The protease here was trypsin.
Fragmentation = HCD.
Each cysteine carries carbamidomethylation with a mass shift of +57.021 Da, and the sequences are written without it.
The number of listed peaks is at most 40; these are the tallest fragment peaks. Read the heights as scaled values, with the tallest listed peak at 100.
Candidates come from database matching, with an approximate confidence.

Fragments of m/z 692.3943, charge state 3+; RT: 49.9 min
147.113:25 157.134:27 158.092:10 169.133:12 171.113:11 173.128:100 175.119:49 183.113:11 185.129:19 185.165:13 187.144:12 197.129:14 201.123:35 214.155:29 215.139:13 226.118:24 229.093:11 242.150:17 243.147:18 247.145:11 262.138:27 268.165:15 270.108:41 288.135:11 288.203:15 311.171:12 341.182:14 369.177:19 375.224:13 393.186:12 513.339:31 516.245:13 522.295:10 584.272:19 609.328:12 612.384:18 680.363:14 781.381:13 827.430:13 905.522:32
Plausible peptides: unassigned
Neutral mass: 2074.161 Da